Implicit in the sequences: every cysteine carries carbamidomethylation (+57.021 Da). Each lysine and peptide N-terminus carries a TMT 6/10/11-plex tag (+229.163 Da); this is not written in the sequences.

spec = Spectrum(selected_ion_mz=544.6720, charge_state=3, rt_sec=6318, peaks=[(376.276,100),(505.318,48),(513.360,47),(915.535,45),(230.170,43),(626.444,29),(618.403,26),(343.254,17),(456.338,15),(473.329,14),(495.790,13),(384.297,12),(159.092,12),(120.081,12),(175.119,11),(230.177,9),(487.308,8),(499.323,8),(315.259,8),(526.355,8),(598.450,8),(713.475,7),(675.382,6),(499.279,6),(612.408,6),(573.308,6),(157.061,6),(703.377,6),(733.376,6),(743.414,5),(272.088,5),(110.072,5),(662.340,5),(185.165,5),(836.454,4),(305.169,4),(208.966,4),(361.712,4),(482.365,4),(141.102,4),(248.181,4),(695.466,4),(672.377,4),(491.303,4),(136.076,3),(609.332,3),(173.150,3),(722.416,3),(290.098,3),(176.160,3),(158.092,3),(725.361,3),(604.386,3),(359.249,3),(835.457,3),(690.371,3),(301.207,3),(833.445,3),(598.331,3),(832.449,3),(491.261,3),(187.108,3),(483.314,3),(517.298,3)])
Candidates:
* LLGISSDVIEK (confidence 99%)
Mods: only the fixed ones
Calculated monoisotopic mass: 1630.9911 Da
Intensity explained: 63%
From protein: Gastrotropin (FABP6, P51161)
Species: Homo sapiens
Precursor neutral mass: 1630.994 Da
Peak annotations: 376.276 [y_1+] | 505.318 [y_2+] | 618.403 [y_3+] | 343.254 [b_1+] | 456.338 [b_2+] | 513.360 [b_3+] | 626.444 [b_4+] | 713.475 [b_5+] | 915.535 [b_7+] | 359.249 [y_1-NH3+] | 487.308 [y_2-H2O+] | 695.466 [b_5-H2O+] | 315.259 [a_1+] | 598.450 [a_4+] | 272.088 [SSD-H2O internal] | 290.098 [SSD internal] | 230.170 [whole tag]

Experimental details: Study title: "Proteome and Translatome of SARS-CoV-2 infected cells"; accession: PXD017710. In terms of species, the sample is from Homo sapiens. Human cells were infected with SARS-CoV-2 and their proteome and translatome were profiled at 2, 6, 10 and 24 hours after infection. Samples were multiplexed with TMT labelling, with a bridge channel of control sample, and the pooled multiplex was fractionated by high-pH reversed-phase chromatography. The sample: run type: fraction series; material: cells; fraction: 5. Cleavage enzyme: trypsin. Fragmentation was carried out by HCD, with Q Exactive HF as the instrument.